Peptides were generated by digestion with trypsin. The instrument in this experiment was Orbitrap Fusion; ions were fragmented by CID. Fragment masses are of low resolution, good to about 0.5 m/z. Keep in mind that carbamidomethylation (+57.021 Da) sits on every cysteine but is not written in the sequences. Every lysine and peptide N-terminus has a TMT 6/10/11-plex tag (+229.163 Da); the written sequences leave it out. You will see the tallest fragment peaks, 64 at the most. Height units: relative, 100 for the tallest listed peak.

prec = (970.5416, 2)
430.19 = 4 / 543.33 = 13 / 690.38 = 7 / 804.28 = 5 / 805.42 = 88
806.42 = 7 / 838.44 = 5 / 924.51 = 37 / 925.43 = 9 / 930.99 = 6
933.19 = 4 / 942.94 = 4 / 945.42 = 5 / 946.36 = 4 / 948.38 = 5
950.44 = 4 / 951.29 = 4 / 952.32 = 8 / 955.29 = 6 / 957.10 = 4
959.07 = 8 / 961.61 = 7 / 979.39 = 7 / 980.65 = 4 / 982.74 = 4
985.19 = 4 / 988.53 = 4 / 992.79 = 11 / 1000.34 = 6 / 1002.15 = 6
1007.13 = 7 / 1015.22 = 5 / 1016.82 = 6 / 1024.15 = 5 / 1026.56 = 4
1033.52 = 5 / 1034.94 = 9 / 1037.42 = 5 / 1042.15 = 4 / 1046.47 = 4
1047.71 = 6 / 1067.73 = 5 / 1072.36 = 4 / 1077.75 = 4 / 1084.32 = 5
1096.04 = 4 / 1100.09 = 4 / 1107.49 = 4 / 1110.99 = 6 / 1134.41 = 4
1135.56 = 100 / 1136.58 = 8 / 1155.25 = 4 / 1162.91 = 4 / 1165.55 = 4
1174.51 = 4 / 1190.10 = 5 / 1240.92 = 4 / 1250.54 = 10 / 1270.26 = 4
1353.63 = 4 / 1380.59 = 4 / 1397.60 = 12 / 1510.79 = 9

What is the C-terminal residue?
Residue: lysine (K).

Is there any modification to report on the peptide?
No.

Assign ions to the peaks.
- 838.44: y6
- 925.43: y7
- 1135.56: y9
- 1250.54: y10
- 1397.60: y11
- 1510.79: y12
- 430.19: b2
- 543.33: b3
- 690.38: b4
- 805.42: b5
- 1380.59: y11-NH3
- 961.61: prec-H2O^2
- 806.42: b5 13C
- 1136.58: y9 13C

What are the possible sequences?
SLLFDPLSSSSSNK [confident, 99%]

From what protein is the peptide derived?
Aminopeptidase N (ANPEP, P15144), residues 366 to 379.

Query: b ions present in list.
b2, b3, b4 and b5.